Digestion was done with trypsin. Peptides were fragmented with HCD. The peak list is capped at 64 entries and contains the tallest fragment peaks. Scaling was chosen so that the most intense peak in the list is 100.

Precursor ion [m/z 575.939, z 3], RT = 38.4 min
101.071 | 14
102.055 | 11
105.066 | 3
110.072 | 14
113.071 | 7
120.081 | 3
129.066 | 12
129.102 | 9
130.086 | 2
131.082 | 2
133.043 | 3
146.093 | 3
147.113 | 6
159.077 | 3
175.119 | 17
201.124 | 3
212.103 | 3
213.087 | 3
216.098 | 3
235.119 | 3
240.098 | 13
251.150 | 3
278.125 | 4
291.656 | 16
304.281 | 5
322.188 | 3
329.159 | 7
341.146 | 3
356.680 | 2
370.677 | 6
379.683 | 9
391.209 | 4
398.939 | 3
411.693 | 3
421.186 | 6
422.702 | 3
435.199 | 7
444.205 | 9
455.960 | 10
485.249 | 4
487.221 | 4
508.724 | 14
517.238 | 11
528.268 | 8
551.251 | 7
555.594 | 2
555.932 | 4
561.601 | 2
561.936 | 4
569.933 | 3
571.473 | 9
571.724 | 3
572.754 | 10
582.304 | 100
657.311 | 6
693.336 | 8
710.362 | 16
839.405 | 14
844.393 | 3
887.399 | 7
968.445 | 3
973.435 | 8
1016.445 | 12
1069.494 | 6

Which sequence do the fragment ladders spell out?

Precursor (3+) at m/z 575.939: neutral mass 1724.795 Da.

In the y series, reading runs from the C-terminus and begins at water plus a proton (19.018):
y1 175.119: +156.101 = R
y2 322.188: +147.069 = F
y3 485.249: +163.061 = Y
y4 582.304: +97.055 = P
y5 710.362: +128.058 = Q
y6 839.405: +129.043 = E
y7 968.445: +129.040 = E
y8 1069.494: +101.049 = T
The gap from the last y ion to the whole peptide (MH+) is 656.31, which corresponds to an open gap

Start at 1.007 (a proton) and follow the b series from the N-terminus:
b2 278.125: +277.118 = a gap that fits N + Y (order open)
b3 391.209: +113.084 = L/I
b4 528.268: +137.059 = H
b5 657.311: +129.043 = E
b7 887.399: +230.088 = a gap that fits E + T (order open)
b8 1016.445: +129.046 = E

These steps get as far as <gap 277.118>LHETEEQPYFR, leaving the gaps open. L = Leu or Ile.

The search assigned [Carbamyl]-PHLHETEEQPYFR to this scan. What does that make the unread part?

[Carbamyl]-PH accounts for the 277.118 gap (calc. 277.117).
Total: 1724.791 Da calculated, 1724.795 Da from the precursor.

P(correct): 99%
Peak annotations: 582.304 y4; 175.119 y1; 291.656 y4^2+; 710.362 y5; 101.071 Imm-Q; 110.072 Imm-H; 508.724 b8^2+; 839.405 y6; 1016.445 b8; 102.055 Imm-E; 572.754 b9^2+; 379.683 b6^2+; 444.205 b7^2+; 693.336 y5-NH3; 528.268 b4; 435.199 b7-H2O^2+; 329.159 b5^2+; 887.399 b7; 113.071 a1; 657.311 b5; 370.677 b6-H2O^2+; 1069.494 y8; 485.249 y3; 391.209 b3; 278.125 b2; 968.445 y7; 120.081 Imm-F; 251.150 internal HL; 322.188 y2; 411.693 y6-NH3^2+; 569.933 precursor-H2O^3+